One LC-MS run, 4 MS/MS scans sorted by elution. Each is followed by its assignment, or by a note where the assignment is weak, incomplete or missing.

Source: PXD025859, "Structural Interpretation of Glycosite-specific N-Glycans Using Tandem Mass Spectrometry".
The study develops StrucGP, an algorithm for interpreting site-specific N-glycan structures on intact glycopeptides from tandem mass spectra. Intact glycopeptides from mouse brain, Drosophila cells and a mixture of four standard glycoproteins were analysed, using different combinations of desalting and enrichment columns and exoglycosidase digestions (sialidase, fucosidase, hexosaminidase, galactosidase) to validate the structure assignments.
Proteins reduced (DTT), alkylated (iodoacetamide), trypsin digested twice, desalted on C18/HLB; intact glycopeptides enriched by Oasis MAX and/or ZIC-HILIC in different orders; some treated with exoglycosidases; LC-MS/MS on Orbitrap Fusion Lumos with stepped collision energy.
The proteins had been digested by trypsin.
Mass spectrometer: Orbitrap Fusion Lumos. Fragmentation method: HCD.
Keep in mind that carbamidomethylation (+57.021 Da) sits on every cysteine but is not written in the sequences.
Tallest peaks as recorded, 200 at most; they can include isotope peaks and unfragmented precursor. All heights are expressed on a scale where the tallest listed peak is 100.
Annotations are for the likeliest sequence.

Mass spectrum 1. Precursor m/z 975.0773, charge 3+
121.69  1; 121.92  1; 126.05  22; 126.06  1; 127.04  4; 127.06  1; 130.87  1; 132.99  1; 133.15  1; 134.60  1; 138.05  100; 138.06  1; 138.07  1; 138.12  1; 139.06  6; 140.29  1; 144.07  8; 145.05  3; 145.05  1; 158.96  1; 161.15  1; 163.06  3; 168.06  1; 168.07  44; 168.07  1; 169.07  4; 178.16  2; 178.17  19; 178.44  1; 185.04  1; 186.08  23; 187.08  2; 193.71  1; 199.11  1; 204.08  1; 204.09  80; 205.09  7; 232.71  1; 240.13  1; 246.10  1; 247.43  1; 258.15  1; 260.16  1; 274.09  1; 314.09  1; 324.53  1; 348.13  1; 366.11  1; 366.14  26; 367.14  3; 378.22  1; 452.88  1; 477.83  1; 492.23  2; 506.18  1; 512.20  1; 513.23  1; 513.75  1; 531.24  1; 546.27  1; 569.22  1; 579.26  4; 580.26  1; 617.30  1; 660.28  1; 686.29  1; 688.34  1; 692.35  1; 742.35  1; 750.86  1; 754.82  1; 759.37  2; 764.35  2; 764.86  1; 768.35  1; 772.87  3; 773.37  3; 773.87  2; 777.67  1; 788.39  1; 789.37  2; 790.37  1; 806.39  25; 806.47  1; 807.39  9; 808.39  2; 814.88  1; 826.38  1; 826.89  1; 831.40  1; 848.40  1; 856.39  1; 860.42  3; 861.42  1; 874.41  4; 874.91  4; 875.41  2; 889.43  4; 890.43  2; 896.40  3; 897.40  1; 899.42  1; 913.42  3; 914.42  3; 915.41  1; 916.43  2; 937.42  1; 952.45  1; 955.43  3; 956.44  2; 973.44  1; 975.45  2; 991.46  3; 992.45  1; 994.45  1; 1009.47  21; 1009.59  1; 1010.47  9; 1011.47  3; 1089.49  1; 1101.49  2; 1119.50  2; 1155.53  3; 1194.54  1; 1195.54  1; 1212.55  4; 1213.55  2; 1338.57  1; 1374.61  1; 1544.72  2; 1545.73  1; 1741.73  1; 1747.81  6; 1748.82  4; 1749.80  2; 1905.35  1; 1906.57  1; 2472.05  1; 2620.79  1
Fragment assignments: 138.05 HexNAc fragment oxonium | 144.07 HexNAc fragment oxonium | 168.07 HexNAc-2H2O oxonium | 169.07 HexNAc-2H2O oxonium 13C | 186.08 HexNAc-H2O oxonium | 187.08 HexNAc-H2O oxonium 13C | 204.09 HexNAc oxonium | 205.09 HexNAc oxonium 13C | 240.13 internal EK-H2O | 258.15 internal EK | 366.14 HexHexNAc oxonium | 367.14 HexHexNAc oxonium 13C | 546.27 y5 | 617.30 y6 | 688.34 y7 | 759.37 y8 | 768.35 b7-H2O | 772.87 Y0++ | 773.37 Y0++ 13C | 773.87 Y0++ 13C2 | 860.42 y9 | 861.42 y9 13C | 874.41 Y1++ | 874.91 Y1++ 13C | 875.41 Y1++ 13C2 | 1089.49 y11 | 1544.72 Y0 | 1545.73 Y0 13C | 1747.81 Y1 | 1748.82 Y1 13C
Candidate: TPEKNDTAAAGQGER plus an N-glycan near 1378 Da; its composition is open (90%)

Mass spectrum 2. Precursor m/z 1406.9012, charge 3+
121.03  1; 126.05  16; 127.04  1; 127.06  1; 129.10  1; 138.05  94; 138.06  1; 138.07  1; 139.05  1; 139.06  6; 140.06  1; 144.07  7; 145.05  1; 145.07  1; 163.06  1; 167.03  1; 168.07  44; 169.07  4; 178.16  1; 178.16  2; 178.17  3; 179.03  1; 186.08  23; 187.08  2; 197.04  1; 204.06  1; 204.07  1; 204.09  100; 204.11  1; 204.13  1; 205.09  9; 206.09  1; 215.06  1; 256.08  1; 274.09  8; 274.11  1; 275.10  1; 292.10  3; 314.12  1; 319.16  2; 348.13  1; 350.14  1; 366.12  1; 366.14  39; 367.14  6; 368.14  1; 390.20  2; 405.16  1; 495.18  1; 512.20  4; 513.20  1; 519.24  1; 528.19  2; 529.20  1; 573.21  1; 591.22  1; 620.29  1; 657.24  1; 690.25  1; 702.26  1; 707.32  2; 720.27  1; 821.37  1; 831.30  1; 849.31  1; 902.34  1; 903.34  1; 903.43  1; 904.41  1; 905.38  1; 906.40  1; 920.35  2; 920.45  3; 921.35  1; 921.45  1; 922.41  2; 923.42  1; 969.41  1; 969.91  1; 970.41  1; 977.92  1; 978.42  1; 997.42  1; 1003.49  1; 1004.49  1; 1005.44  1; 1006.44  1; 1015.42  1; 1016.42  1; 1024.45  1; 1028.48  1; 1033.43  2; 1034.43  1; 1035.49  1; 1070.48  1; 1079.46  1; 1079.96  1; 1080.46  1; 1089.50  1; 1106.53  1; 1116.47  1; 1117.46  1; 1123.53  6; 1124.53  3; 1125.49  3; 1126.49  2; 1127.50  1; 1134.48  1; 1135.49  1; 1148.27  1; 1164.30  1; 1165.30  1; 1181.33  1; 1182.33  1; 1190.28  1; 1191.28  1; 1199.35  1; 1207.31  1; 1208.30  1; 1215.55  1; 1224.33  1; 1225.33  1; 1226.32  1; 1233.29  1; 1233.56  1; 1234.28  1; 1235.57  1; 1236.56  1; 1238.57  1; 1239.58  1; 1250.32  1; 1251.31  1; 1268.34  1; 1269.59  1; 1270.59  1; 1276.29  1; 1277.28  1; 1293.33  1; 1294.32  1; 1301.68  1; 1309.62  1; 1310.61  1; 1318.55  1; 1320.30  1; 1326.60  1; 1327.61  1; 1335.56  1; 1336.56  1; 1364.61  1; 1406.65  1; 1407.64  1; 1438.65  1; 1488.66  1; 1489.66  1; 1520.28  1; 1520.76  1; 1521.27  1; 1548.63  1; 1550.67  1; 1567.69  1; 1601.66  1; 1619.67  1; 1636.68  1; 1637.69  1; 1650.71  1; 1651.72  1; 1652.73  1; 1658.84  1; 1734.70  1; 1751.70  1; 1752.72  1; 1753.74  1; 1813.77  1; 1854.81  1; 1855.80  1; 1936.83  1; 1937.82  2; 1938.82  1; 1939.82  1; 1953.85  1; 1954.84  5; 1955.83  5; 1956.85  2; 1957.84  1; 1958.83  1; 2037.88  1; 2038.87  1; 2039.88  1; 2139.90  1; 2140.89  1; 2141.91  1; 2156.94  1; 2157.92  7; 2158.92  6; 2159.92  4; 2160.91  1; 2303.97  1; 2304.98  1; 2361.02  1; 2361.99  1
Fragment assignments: none
Candidate: no confident match

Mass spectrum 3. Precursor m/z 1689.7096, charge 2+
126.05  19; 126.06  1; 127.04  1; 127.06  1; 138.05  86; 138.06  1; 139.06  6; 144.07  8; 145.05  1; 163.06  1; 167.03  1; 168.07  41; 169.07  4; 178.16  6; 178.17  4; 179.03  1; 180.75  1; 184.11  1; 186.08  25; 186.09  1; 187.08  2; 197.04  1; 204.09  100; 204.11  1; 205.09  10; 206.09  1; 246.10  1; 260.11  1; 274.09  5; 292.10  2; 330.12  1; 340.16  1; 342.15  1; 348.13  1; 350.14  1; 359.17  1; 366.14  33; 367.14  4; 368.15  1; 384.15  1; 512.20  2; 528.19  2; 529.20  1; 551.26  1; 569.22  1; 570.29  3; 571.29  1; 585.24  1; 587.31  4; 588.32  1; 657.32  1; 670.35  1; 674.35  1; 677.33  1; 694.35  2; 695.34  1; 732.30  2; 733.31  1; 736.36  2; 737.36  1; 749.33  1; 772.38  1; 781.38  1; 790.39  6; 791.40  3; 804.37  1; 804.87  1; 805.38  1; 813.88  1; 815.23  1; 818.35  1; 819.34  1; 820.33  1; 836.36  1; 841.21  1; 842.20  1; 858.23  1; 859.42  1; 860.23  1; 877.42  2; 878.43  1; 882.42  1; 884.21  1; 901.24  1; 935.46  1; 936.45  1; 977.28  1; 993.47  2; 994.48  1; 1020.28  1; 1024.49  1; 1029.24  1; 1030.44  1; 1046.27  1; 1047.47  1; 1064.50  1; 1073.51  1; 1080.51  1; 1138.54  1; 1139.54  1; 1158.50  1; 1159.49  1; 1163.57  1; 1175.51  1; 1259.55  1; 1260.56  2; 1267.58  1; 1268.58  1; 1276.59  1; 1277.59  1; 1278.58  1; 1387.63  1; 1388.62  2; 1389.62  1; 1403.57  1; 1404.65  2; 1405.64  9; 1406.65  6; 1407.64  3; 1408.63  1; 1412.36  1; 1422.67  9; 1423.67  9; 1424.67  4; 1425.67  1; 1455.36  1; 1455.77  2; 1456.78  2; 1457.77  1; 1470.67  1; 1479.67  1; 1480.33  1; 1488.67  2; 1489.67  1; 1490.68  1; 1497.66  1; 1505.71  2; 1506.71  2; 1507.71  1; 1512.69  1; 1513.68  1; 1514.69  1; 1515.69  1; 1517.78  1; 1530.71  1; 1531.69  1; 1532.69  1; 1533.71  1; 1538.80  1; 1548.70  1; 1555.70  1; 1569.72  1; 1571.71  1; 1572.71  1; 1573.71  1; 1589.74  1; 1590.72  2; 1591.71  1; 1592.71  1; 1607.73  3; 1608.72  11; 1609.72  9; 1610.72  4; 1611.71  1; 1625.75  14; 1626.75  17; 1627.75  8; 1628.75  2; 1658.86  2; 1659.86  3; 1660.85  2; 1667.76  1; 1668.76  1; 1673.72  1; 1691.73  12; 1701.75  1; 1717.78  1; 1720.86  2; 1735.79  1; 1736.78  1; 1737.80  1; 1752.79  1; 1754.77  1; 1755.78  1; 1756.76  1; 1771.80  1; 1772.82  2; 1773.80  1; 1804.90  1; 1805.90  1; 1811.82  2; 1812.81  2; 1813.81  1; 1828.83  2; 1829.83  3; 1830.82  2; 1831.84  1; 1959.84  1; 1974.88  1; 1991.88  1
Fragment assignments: 138.05 HexNAc fragment oxonium | 139.06 HexNAc fragment oxonium 13C | 144.07 HexNAc fragment oxonium | 168.07 HexNAc-2H2O oxonium | 169.07 HexNAc-2H2O oxonium 13C | 186.08 HexNAc-H2O oxonium | 187.08 HexNAc-H2O oxonium 13C | 204.09 HexNAc oxonium | 205.09 HexNAc oxonium 13C | 206.09 HexNAc oxonium 13C2 | 340.16 internal PNQ | 366.14 HexHexNAc oxonium | 367.14 HexHexNAc oxonium 13C | 368.15 HexHexNAc oxonium 13C2 | 512.20 HexHexNAcFuc oxonium | 528.19 Hex2HexNAc oxonium | 529.20 Hex2HexNAc oxonium 13C | 570.29 y5-NH3 | 571.29 y5-NH3 13C | 587.31 y5 | 588.32 y5 13C | 657.32 y6-NH3 | 674.35 y6 | 732.30 b6-NH3 | 733.31 b6-NH3 13C | 818.35 b7-H2O | 819.34 b7-NH3 | 820.33 b7-NH3 13C | 935.46 y8 | 936.45 y8 13C | 1276.59 y11-H2O | 1277.59 y11-H2O 13C | 1278.58 y11-H2O 13C2 | 1422.67 Y0 | 1423.67 Y0 13C | 1424.67 Y0 13C2 | 1425.67 Y0 13C3 | 1625.75 Y1 | 1626.75 Y1 13C | 1627.75 Y1 13C2 | 1628.75 Y1 13C3 | 1771.80 Y1+Fuc | 1772.82 Y1+Fuc 13C | 1828.83 Y2 | 1829.83 Y2 13C | 1830.82 Y2 13C2
Candidate: QMVENFSPNQTK carrying about 1956 Da of N-glycan of unsettled composition (90%)

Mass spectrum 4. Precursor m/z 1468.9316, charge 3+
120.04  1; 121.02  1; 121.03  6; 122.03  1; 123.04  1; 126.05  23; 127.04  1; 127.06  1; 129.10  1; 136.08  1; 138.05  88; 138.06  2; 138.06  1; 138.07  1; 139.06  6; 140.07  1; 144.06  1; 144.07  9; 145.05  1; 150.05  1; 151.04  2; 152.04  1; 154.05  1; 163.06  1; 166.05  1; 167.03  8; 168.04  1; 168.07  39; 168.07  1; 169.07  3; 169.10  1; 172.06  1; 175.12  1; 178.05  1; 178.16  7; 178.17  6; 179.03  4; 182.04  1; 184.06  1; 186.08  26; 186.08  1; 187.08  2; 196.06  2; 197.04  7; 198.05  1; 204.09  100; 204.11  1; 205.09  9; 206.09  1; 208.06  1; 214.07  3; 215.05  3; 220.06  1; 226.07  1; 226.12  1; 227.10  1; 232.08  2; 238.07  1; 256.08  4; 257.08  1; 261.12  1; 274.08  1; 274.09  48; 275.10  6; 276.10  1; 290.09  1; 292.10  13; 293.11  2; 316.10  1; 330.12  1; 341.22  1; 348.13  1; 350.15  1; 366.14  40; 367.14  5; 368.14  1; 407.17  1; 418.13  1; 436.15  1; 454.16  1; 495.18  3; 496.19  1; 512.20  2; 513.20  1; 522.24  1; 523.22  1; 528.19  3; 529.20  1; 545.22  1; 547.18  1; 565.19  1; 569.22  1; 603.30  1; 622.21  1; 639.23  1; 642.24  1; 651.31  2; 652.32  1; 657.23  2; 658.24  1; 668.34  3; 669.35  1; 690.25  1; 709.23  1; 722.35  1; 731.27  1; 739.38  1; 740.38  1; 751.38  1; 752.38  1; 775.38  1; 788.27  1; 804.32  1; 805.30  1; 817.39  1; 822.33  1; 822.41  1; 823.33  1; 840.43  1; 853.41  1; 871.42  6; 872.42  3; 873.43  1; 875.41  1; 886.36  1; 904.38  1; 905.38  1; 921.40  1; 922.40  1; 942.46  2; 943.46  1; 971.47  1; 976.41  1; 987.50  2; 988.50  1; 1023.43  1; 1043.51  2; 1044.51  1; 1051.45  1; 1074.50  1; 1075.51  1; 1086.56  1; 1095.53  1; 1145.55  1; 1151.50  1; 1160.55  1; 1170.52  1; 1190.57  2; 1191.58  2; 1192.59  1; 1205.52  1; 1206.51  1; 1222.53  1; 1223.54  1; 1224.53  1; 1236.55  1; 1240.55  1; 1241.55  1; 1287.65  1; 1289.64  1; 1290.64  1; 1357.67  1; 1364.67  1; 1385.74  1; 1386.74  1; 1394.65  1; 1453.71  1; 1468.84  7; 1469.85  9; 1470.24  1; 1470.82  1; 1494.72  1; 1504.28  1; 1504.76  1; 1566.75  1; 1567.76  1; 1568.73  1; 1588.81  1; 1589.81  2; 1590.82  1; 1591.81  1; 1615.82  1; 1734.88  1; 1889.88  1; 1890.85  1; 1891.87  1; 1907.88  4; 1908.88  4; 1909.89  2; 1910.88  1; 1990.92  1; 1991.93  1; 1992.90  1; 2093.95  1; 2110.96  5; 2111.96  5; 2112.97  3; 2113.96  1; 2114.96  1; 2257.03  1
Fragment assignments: 129.10 y1-H2O | 138.05 HexNAc fragment oxonium | 144.07 HexNAc fragment oxonium | 168.07 HexNAc-2H2O oxonium | 169.07 HexNAc-2H2O oxonium 13C | 169.10 internal AP | 186.08 HexNAc-H2O oxonium | 187.08 HexNAc-H2O oxonium 13C | 204.09 HexNAc oxonium | 205.09 HexNAc oxonium 13C | 206.09 HexNAc oxonium 13C2 | 261.12 internal PY | 366.14 HexHexNAc oxonium | 367.14 HexHexNAc oxonium 13C | 368.14 HexHexNAc oxonium 13C2 | 512.20 HexHexNAcFuc oxonium | 513.20 HexHexNAcFuc oxonium 13C | 522.24 internal PYFN | 528.19 Hex2HexNAc oxonium | 651.31 y5-NH3 | 652.32 y5-NH3 13C | 668.34 y5 | 669.35 y5 13C | 739.38 y6 | 740.38 y6 13C | 805.30 b7-NH3 | 822.33 b7 | 823.33 b7 13C | 840.43 y7 | 987.50 y8 | 988.50 y8 13C | 1907.88 Y0 | 1908.88 Y0 13C | 1909.89 Y0 13C2 | 2110.96 Y1 | 2111.96 Y1 13C | 2112.97 Y1 13C2 | 2113.96 Y1 13C3
Candidate: SLDNDNYVFTAPYFNK, glycosylated (about 2497 Da of glycan, composition uncertain) (90%)